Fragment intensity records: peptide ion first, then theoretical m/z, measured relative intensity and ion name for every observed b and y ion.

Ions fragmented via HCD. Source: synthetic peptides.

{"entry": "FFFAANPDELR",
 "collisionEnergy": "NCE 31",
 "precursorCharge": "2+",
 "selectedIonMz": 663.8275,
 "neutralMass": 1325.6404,
 "peaks": [[175.119,90,"y1"],[288.203,100,"y2"],[295.144,759,"b2"],[315.166,30,"y5^2"],[372.188,10,"y6^2"],[417.246,130,"y3"],[442.213,250,"b3"],[443.225,50,"y8^2"],[513.250,60,"b4"],[516.759,30,"y9^2"],[532.273,40,"y4"],[584.287,30,"b5"],[629.325,779,"y5"],[698.330,10,"b6"],[743.368,490,"y6"],[814.405,729,"y7"],[885.442,739,"y8"],[1032.511,999,"y9"],[1179.579,40,"y10"]]}

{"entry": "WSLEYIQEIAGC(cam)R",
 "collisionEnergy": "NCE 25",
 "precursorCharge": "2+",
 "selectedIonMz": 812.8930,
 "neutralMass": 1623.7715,
 "peaks": [[175.119,100,"y1"],[274.119,240,"b2"],[335.150,60,"y2"],[387.203,70,"b3"],[392.171,480,"y3"],[463.208,569,"y4"],[516.245,280,"b4"],[555.274,40,"y9^2"],[576.292,280,"y5"],[676.337,130,"y11^2"],[679.309,180,"b5"],[705.335,430,"y6"],[719.853,20,"y12^2"],[792.393,180,"b6"],[833.393,999,"y7"],[920.451,50,"b7"],[946.477,769,"y8"],[1049.494,80,"b8"],[1109.541,779,"y9"],[1162.578,80,"b9"],[1233.615,50,"b10"],[1238.583,430,"y10"],[1351.667,270,"y11"],[1438.699,170,"y12"]]}

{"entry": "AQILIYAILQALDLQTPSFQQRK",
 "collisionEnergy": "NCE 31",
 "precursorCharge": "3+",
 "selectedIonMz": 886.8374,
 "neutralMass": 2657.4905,
 "peaks": [[200.103,999,"b2"],[303.214,30,"y2"],[313.187,759,"b3"],[426.271,360,"b4"],[431.272,40,"y3"],[445.746,30,"y7^2"],[496.270,20,"y8^2"],[539.355,90,"b5"],[559.331,60,"y4"],[616.841,20,"y10^2"],[674.354,20,"y11^2"],[702.419,50,"b6"],[706.399,30,"y5"],[730.896,40,"y12^2"],[766.415,60,"y13^2"],[773.456,110,"b7"],[793.432,30,"y6"],[830.444,90,"y14^2"],[886.540,210,"b8"],[886.986,250,"y15^2"],[890.484,470,"y7"],[943.528,140,"y16^2"],[979.047,190,"y17^2"],[991.532,230,"y8"],[999.624,40,"b9"],[1060.579,360,"y18^2"],[1117.121,190,"y19^2"],[1119.591,180,"y9"],[1173.663,170,"y20^2"],[1230.205,90,"y21^2"],[1232.675,230,"y10"],[1347.702,200,"y11"],[1460.786,130,"y12"],[1531.823,180,"y13"],[1659.881,90,"y14"]]}

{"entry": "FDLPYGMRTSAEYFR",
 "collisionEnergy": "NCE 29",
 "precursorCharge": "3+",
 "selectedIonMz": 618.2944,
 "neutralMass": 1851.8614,
 "peaks": [[175.119,20,"y1"],[263.103,190,"b2"],[376.187,20,"b3"],[485.251,20,"y3"],[609.290,90,"y10^2"],[690.822,170,"y11^2"],[739.348,999,"y12^2"],[795.890,190,"y13^2"],[853.404,120,"y14^2"]]}

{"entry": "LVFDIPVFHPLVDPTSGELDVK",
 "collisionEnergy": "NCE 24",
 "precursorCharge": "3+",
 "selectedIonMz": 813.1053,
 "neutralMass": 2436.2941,
 "peaks": [[147.113,10,"y1"],[213.160,469,"b2"],[246.181,71,"y2"],[360.228,31,"b3"],[473.248,41,"y9^2"],[474.292,10,"y4"],[475.255,204,"b4"],[588.339,112,"b5"],[685.364,31,"y13^2"],[753.894,31,"y14^2"],[784.460,10,"b7"],[827.428,31,"y15^2"],[876.962,20,"y16^2"],[925.488,999,"y17^2"],[945.489,112,"y9"],[982.030,184,"y18^2"],[982.512,173,"b18^2"],[1039.544,184,"y19^2"],[1060.516,31,"y10"],[1113.078,856,"y20^2"],[1159.584,20,"y11"],[1162.612,41,"y21^2"],[1369.721,82,"y13"]]}

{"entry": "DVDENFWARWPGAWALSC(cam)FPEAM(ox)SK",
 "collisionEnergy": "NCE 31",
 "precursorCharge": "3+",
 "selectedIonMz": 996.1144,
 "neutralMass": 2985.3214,
 "peaks": [[147.113,80,"y1"],[215.103,210,"b2"],[234.145,150,"y2"],[330.130,180,"b3"],[339.660,40,"y6^2"],[381.180,310,"y3"],[413.194,40,"y7^2"],[452.217,270,"y4"],[459.172,70,"b4"],[567.254,20,"b9^2"],[573.215,70,"b5"],[581.260,40,"y5"],[660.294,70,"b10^2"],[678.313,999,"y6"],[720.284,140,"b6"],[737.331,50,"b12^2"],[772.849,110,"b13^2"],[825.381,400,"y7"],[834.381,40,"y15^2"],[865.889,60,"b14^2"],[901.408,160,"b15^2"],[906.363,30,"b7"],[957.950,20,"b16^2"],[977.400,50,"b8"],[985.412,210,"y8"],[1005.472,40,"y17^2"],[1040.990,40,"y18^2"],[1072.444,440,"y9"],[1133.501,280,"b9"],[1134.030,40,"y19^2"],[1185.528,190,"y10"],[1207.564,30,"y20^2"],[1256.565,120,"y11"],[1264.586,50,"y21^2"],[1303.582,20,"b22^2"],[1319.580,240,"b10"],[1442.644,50,"y12"],[1473.655,60,"b12"],[1544.692,170,"b13"],[1667.756,20,"y15"],[1730.771,20,"b14"],[1801.808,30,"b15"]]}

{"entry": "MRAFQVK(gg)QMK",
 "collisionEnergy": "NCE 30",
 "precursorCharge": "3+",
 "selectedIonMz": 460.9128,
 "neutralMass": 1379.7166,
 "peaks": [[147.113,330,"y1"],[253.631,40,"b4^2"],[278.153,230,"y2"],[288.149,100,"b2"],[317.660,200,"b5^2"],[324.679,30,"y4^2"],[359.186,170,"b3"],[367.194,20,"b6^2"],[374.213,50,"y5^2"],[406.212,270,"y3"],[438.242,20,"y6^2"],[488.263,50,"b7^2"],[506.254,689,"b4"],[552.293,20,"b8^2"],[625.345,210,"y9^2"],[634.313,999,"b5"],[648.350,749,"y4"],[733.381,380,"b6"],[747.418,350,"y5"],[875.477,20,"y6"],[975.519,20,"b7"]]}

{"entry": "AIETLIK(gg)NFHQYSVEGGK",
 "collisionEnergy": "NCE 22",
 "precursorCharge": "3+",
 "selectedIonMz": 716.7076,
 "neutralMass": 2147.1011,
 "peaks": [[147.113,40,"y1"],[185.128,569,"b2"],[261.156,120,"y3"],[314.171,160,"b3"],[390.198,50,"y4"],[415.219,160,"b4"],[489.267,10,"y5"],[502.743,50,"y9^2"],[528.303,140,"b5"],[576.299,90,"y6"],[633.299,160,"y11^2"],[641.387,70,"b6"],[705.380,60,"b11^2"],[739.362,40,"y7"],[754.368,559,"y12^2"],[810.910,829,"y13^2"],[867.452,390,"y14^2"],[883.525,40,"b7"],[917.976,669,"y15^2"],[982.497,999,"y16^2"],[1004.480,40,"y9"],[1265.591,20,"y11"]]}

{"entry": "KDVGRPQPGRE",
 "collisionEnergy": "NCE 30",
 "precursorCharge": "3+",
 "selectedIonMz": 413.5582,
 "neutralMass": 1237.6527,
 "peaks": [[342.177,10,"y6^2"],[448.738,100,"y8^2"],[458.236,40,"y4"],[498.273,390,"y9^2"],[555.786,999,"y10^2"],[683.347,60,"y6"]]}

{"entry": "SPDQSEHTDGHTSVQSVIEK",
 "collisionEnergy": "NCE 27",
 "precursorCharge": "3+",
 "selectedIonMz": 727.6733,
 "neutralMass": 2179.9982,
 "peaks": [[147.113,343,"y1"],[185.092,156,"b2"],[276.155,359,"y2"],[300.119,172,"b3"],[389.239,140,"y3"],[515.210,78,"b5"],[592.817,983,"y11^2"],[596.237,749,"b11^2"],[644.252,109,"b6"],[646.761,687,"b12^2"],[690.277,94,"b13^2"],[700.854,172,"y13^2"],[703.398,343,"y6"],[769.384,172,"y14^2"],[802.467,156,"y7"],[803.840,219,"b15^2"],[833.905,375,"y15^2"],[847.356,328,"b16^2"],[877.421,780,"y16^2"],[889.499,671,"y8"],[896.890,390,"b17^2"],[941.451,281,"y17^2"],[953.432,421,"b18^2"],[990.547,546,"y9"],[997.386,671,"b9"],[998.964,999,"y18^2"],[1017.954,281,"b19^2"]]}

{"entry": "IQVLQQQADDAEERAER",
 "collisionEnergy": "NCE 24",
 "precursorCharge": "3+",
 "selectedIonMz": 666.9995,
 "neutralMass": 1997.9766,
 "peaks": [[242.150,360,"b2"],[341.218,170,"b3"],[454.302,30,"b4"],[581.260,30,"y10^2"],[582.361,10,"b5"],[645.289,60,"y11^2"],[709.319,130,"y12^2"],[773.348,290,"y13^2"],[829.890,509,"y14^2"],[879.424,999,"y15^2"],[943.454,50,"y16^2"]]}

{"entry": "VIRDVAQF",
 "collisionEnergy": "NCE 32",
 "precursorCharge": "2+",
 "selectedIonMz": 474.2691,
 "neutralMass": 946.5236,
 "peaks": [[166.086,609,"y1"],[213.160,30,"b2"],[242.648,60,"b4^2"],[292.182,40,"b5^2"],[294.145,40,"y2"],[327.700,30,"b6^2"],[369.261,40,"b3"],[484.288,260,"b4"],[583.356,480,"b5"],[654.393,999,"b6"],[735.378,80,"y6"],[782.452,509,"b7"],[848.462,20,"y7"]]}

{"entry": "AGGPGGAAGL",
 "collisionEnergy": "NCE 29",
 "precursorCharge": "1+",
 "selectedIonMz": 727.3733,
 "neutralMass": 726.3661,
 "peaks": [[189.123,30,"y2"],[260.160,30,"y3"],[283.140,170,"b4"],[331.198,30,"y4"],[340.162,230,"b5"],[388.219,70,"y5"],[397.183,460,"b6"],[468.220,999,"b7"],[539.257,789,"b8"],[542.293,599,"y7"],[596.279,190,"b9"],[599.315,490,"y8"],[656.336,70,"y9"]]}